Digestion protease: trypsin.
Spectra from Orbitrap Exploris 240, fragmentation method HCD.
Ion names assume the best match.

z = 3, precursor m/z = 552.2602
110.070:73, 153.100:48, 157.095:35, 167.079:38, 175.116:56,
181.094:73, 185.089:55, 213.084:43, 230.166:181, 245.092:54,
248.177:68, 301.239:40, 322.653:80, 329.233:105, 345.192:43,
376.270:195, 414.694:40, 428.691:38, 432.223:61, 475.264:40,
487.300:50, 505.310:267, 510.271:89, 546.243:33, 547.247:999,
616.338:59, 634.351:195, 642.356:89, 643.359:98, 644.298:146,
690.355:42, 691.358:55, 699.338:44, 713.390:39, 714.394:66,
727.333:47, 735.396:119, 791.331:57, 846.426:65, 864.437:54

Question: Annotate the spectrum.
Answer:
mz,ion
547.247,b3
505.310,y2
376.270,y1
634.351,y3
230.166,intact tag
644.298,b4
735.396,y4
846.426,y5-H2O
432.223,b2
616.338,y3-H2O
791.331,b5
185.089,internal-DP-CO
864.437,y5
245.092,internal-PM[Oxidation]
487.300,y2-H2O
727.333,b5-CH4SO
213.084,internal-DP
345.192,b1

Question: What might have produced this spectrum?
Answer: [TMT6plex]-DSDPM[Oxidation]ETEEK[TMT6plex]
Reliability: near certain, 99%